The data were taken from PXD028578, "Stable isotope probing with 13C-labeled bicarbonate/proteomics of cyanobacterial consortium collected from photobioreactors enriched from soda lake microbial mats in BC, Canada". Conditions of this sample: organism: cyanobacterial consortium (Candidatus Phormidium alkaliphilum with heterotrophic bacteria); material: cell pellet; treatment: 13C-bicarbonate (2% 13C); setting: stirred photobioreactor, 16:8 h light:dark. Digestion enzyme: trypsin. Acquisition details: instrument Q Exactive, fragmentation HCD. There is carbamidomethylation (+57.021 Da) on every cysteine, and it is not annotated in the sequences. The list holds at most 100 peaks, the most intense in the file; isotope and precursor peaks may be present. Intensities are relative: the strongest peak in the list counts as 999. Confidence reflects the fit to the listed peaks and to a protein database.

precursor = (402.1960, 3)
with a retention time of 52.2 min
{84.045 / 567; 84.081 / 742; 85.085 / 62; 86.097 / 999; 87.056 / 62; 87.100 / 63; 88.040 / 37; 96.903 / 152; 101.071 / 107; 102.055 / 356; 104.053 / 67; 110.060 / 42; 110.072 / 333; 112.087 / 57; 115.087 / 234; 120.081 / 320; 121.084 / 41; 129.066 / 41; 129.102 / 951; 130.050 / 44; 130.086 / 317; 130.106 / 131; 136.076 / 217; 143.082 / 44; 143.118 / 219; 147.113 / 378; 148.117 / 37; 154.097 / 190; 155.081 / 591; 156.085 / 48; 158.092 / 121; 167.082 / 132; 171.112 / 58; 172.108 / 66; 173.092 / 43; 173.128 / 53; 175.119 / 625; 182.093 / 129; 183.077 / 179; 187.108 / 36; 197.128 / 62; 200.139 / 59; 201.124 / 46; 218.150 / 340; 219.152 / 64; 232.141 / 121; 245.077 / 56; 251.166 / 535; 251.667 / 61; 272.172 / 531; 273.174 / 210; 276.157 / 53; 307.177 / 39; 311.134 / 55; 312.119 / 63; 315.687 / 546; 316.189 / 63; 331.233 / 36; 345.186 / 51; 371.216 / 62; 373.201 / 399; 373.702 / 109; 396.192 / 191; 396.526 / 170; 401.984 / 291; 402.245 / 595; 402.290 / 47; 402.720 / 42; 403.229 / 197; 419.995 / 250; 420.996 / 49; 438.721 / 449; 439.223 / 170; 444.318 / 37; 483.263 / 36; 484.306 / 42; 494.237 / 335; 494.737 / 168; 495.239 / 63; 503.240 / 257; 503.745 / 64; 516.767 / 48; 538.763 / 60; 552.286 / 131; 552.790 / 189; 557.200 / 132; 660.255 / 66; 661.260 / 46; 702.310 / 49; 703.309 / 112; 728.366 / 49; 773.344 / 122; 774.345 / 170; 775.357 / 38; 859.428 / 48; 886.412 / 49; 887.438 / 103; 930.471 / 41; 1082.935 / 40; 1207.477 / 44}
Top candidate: QAEMDELRGR, 99%
Monoisotopic mass: 1203.5666 Da | Error: -0.4 ppm | Share of listed intensity explained: 43% | Cleavages seen: 8 of 9 | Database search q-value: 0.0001 | Measured neutral mass: 1203.566 Da
Fragment matches: imm E-H2O at 84.045 | imm L/I at 86.097 | imm L/I 13C at 87.100 | imm D at 88.040 | a1 at 101.071 | imm E at 102.055 | imm M at 104.053 | imm R-NH3 at 112.087 | y1-NH3 at 158.092 | a2 at 172.108 | y1 at 175.119 | b2-H2O at 182.093 | b2-NH3 at 183.077 | y2 at 232.141 | y4^2 at 251.166 | y4^2 13C at 251.667 | y5-NH3^2 at 307.177 | b3-H2O at 311.134 | b3-NH3 at 312.119 | y5^2 at 315.687 | y5^2 13C at 316.189 | y3-NH3 at 371.216 | y6^2 at 373.201 | y6^2 13C at 373.702 | parent-H2O^3 at 396.192 | parent-H2O^3 13C at 396.526 | y7^2 at 438.721 | y7^2 13C at 439.223 | y8-H2O^2 at 494.237 | y8-H2O^2 13C at 494.737 | y8-H2O^2 13C2 at 495.239 | y8^2 at 503.240 | y8^2 13C at 503.745 | y9^2 at 538.763 | b5-H2O at 557.200 | y6-NH3 at 728.366